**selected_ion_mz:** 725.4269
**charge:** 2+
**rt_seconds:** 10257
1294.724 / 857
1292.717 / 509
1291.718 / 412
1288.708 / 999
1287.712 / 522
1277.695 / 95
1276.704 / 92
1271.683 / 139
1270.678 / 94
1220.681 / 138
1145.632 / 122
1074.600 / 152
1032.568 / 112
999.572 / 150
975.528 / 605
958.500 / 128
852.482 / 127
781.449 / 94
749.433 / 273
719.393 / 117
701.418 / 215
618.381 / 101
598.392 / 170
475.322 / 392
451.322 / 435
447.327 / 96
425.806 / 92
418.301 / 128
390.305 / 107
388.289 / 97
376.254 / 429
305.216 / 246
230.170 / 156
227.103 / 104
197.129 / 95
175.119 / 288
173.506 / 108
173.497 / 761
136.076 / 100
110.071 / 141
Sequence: (tmtpro)-AVPQ(deam)LQGYLR
Estimated confidence: 95%
Mods: a TMTpro tag on the N-terminus and deamidation on Q4
Chemical formula: C60[13C]7H109N15[15N]2O18
Explained intensity: 29%
Cleavages seen: 4 of 9
Taxon: Mus musculus
Observed mass: 1448.839 Da
Residues the ladder does not order: P3-Q4, L5-L9
Peak identities: Imm-Y (136.076), y1 (175.119), whole tag (305.216), b1 (376.254), a2 (447.327), b2 (475.322), b4 (701.418), y6 (749.433), y8-17 (958.500), y8 (975.528), y9 (1074.600)

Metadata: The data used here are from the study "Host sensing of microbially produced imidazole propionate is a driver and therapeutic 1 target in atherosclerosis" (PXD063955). Source species: Mus musculus. The proteins were cleaved with trypsin. Data were collected with HCD fragmentation on Orbitrap Fusion.